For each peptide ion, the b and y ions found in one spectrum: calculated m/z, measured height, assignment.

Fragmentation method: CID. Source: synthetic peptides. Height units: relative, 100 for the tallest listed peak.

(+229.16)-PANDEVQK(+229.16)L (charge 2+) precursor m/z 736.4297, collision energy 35
358.747 1 y4^2
398.260 10 b2
489.360 17 y2
512.303 12 b3
573.322 2 y8^2
617.418 20 y3
627.330 100 b4
670.882 65 b8^2
716.487 26 y4
756.373 25 b5
845.529 77 y5
855.441 18 b6
960.556 13 y6
983.500 18 b7
1074.599 16 y7
1145.636 7 y8

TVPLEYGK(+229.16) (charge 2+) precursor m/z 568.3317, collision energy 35
376.276 2 y1
433.297 4 y2
468.274 100 y6^2
540.303 19 b5
596.361 5 y3
703.366 2 b6
725.403 2 y4
935.540 3 y6

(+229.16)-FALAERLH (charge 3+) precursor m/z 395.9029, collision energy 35
156.077 25 y1
213.135 7 y3^2
269.161 6 y2
277.656 6 y4^2
313.174 37 y5^2
369.716 8 y6^2
377.239 9 b1
425.262 14 y3
448.276 84 b2
459.274 100 b6^2
515.816 69 b7^2
554.305 45 y4
561.360 51 b3
625.342 49 y5
632.397 9 b4
738.426 1 y6
761.440 4 b5

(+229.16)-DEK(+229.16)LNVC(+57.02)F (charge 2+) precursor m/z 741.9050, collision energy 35
326.117 10 y2
345.197 23 b1
425.185 1 y3
472.794 17 b4^2
474.240 14 b2
529.816 68 b5^2
539.228 1 y4
579.350 50 b6^2
652.312 3 y5
659.365 100 b7^2
831.498 6 b3
944.582 8 b4
1009.570 12 y6
1058.625 13 b5
1138.613 19 y7
1157.693 15 b6

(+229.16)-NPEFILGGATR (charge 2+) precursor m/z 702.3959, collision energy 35
276.167 1 y2
344.213 46 b1
404.225 2 y4
441.266 2 b2
461.247 8 y5
570.308 19 b3
574.331 10 y6
687.415 7 y7
717.377 16 b4
830.461 21 b5
834.483 25 y8
943.545 16 b6
963.526 4 y9
1000.567 6 b7
1057.588 5 b8
1060.579 100 y10
1128.625 7 b9
1229.673 5 b10

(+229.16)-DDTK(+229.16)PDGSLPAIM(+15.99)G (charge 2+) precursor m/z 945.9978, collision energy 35
336.159 2 y3
345.197 4 b1
460.224 20 b2
504.249 36 y5
561.272 2 b3
594.319 3 b7^2
617.333 3 y6
637.835 8 b8^2
694.377 21 b9^2
742.904 13 b10^2
761.386 14 y8
773.903 2 y13^2
778.422 61 b11^2
834.964 83 b12^2
876.413 13 y9
908.482 26 b13^2
918.530 29 b4
973.466 15 y10
1015.582 2 b5
1130.609 100 b6
1187.631 3 b7
1274.663 4 b8
1387.747 30 b9
1431.771 7 y12
1546.798 3 y13
1555.837 2 b11
1668.921 2 b12

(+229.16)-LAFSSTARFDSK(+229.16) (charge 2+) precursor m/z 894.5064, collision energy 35
343.254 15 b1
376.276 7 y1
414.291 15 b2
463.308 94 y2
527.298 1 y7^2
532.309 4 b8^2
561.360 13 b3
570.814 2 y8^2
578.335 7 y3
605.843 2 b9^2
614.330 2 y9^2
648.392 8 b4
663.356 66 b10^2
687.864 3 y10^2
706.872 6 b11^2
723.383 6 y11^2
725.403 9 y4
735.424 6 b5
836.472 6 b6
881.504 3 y5
907.509 4 b7
952.541 5 y6
1053.589 4 y7
1063.610 8 b8
1140.621 7 y8
1210.678 6 b9
1227.653 14 y9
1325.705 100 b10
1374.721 12 y10
1412.737 4 b11
1445.759 14 y11